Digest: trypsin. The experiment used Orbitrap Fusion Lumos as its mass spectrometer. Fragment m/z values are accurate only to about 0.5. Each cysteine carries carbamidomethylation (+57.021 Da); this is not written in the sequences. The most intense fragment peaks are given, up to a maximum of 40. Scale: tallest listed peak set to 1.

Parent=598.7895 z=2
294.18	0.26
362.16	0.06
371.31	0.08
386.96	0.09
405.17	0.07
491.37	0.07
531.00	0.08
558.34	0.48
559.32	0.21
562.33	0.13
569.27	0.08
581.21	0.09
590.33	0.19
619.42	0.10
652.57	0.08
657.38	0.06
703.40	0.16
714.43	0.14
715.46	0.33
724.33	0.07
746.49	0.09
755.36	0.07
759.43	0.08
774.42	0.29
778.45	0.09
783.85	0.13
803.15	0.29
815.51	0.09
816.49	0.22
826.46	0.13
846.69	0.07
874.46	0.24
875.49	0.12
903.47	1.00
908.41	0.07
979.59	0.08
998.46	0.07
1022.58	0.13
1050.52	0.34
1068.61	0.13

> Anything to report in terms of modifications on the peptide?
Modifications to report: none.

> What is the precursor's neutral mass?
1195.564 Da [(m/z − 1.00728) × 2].

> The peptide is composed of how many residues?
Residues: 10.

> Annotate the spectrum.
294.18: y2 +FK, 826.46: y7, 371.31: b3 +RVD, 703.40: b6 +TCA, 774.42: b7 +A, 903.47: b8 +E, 1050.52: b9 +F, 1022.58: y9-H2O or a9

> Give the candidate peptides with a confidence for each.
{"RVDTCAAEFK": "99%"}

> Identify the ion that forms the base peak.
The peak at m/z 903.47 comes from b8, that is, the first 8 residues (RVDTCAAE), charge 1+.

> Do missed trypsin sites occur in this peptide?
1, after R1.

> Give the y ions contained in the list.
y2 and y7.